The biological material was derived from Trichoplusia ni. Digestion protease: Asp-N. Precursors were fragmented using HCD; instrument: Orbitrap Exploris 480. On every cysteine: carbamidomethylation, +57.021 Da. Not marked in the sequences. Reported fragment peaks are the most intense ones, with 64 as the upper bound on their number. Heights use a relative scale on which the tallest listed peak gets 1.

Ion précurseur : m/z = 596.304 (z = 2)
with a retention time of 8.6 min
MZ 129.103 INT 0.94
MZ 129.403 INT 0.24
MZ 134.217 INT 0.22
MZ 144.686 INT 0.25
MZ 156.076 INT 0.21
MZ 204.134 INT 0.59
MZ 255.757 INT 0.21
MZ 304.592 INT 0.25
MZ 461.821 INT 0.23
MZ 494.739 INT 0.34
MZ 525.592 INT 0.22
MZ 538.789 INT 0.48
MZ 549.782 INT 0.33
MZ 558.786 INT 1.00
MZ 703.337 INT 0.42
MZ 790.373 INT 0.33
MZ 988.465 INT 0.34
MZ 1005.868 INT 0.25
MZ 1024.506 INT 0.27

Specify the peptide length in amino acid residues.
11 amino acid residues.

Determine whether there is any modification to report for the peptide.
Modifications to report: none.

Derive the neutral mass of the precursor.
Mass (neutral) 1190.593 Da, computed as (m/z − 1.00728) × 2.

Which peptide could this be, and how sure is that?
DSSREKSPTKG (confidence 99%)

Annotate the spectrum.
204.13  y2
538.79  y10^2+
703.34  b6
790.37  b7
988.47  b9
494.74  b9^2+
558.79  b10^2+
549.78  b10-H2O^2+